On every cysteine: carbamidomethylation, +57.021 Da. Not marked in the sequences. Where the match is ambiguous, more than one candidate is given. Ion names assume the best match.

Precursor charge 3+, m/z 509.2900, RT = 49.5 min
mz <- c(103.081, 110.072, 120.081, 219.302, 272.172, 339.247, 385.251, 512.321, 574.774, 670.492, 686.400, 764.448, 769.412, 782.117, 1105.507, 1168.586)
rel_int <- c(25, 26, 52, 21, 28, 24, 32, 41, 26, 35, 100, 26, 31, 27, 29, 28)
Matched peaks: 272.172 y2; 385.251 y3; 686.400 y6; 512.321 b4; 769.412 b6
Peptide matches: {"RILEQEAGMLLPR": 0.90}
Mods: none | Formula: C66H116N20O19S | Monoisotopic mass: 1524.8446 Da | Precursor mass error: +2.3 ppm | Explained intensity: 42% | Bonds covered: 5 of 12 | Protein match: 5-oxoprolinase (OPLAH, O14841) | Protein's organism: Homo sapiens | Stretches of unproven order: R1-E4, Q5-E6, G8-L10, P12-R13

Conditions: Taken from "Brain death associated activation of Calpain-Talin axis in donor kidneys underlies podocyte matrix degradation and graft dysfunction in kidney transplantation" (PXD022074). The sample derives from Homo sapiens. Experimental condition: run type: fraction series; material: kidney cortex biopsy, pooled; fraction: gel slice 06. enzyme=trypsin. Instrument = Q Exactive HF.